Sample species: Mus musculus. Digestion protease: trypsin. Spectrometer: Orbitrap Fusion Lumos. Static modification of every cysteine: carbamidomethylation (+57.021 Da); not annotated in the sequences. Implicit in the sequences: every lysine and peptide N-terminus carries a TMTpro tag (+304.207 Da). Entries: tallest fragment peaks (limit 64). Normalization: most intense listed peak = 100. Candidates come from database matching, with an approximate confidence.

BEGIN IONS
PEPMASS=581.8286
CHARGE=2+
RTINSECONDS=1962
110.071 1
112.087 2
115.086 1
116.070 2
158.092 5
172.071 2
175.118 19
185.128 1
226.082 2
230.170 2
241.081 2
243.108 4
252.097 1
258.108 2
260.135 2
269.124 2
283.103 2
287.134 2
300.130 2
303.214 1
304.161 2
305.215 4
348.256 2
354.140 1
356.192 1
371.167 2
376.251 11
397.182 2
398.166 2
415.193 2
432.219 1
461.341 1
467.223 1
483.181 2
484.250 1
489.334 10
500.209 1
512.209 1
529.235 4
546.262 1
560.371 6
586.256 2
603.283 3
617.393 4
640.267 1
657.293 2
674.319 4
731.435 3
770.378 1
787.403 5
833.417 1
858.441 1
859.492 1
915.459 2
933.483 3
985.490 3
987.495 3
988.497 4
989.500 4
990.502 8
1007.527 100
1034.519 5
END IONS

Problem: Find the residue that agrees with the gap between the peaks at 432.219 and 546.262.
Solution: Between the peaks lies a gap of 114.043, matching asparagine (N), for which the residue mass is 114.043.

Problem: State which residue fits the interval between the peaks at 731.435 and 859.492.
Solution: The two peaks differ by 128.057; this matches glutamine (Q), residue mass 128.059.

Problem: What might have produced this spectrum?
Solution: ALAGNQER
Chance of being right: 0.99

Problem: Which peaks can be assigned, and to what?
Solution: 112.087: imm R-NH3 | 158.092: y1-NH3 | 175.118: y1 | 243.108: internal AGN | 287.134: y2-NH3 | 300.130: internal GNQ | 304.161: y2 | 305.215: intact tag | 348.256: a1 | 356.192: internal LAGN | 371.167: internal AGNQ | 376.251: b1 | 415.193: y3-NH3 | 432.219: y3 | 461.341: a2 | 489.334: b2 | 529.235: y4-NH3 | 546.262: y4 | 560.371: b3 | 586.256: y5-NH3 | 603.283: y5 | 617.393: b4 | 657.293: y6-NH3 | 674.319: y6 | 731.435: b5 | 770.378: y7-NH3 | 787.403: y7 | 859.492: b6

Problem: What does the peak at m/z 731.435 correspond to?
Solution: That peak, m/z 731.435, is b5: the first 5 residues (ALAGN), charge 1+.